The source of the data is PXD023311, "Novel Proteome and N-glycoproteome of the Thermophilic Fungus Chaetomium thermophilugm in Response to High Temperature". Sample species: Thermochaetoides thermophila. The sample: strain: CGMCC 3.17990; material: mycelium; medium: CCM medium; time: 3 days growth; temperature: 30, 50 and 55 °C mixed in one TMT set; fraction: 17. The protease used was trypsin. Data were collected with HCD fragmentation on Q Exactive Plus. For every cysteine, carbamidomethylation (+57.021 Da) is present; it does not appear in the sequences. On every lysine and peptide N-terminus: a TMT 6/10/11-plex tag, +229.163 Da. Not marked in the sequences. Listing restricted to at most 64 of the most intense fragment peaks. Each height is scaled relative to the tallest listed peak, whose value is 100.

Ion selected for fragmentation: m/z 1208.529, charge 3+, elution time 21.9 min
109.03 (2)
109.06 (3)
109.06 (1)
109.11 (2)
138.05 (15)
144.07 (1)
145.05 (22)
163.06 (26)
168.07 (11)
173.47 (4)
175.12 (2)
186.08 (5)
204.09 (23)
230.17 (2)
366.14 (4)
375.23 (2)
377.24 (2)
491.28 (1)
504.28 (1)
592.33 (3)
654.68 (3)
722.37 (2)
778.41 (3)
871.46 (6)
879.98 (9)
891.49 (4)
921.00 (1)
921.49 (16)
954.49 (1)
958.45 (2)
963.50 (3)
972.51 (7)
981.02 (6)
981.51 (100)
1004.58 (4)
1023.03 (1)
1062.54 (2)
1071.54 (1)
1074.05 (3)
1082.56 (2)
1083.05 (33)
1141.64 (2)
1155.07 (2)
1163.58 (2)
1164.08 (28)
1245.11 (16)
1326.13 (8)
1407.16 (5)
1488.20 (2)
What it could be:
1. FNTWLLHN(+1864.63)ETVR | 90%
Formula: C148[13C]4H240N23[15N]O76
Calculated monoisotopic mass: 3622.5758 Da
Explained intensity: 70%
Observed mass: 3622.565 Da
Assignments:
ox HexNAc fragment 138.05
ox HexNAc fragment 144.07
ox HexNAc-2H2O 168.07
y1 175.12
ox HexNAc-H2O 186.08
ox HexNAc 204.09
intact tag 230.17
ox HexHexNAc 366.14
y3 375.23
b1 377.24
b2 491.28
y4 504.28
b3 592.33
Y1 3+ 654.68
Y2 3+ 722.37
b4 778.41
Y0 2+ 879.98
b5 891.49
Y1 2+ 981.51
b6 1004.58
Y2 2+ 1083.05
b7 1141.64
Y3 2+ 1164.08
Y4 2+ 1245.11
Y5 2+ 1326.13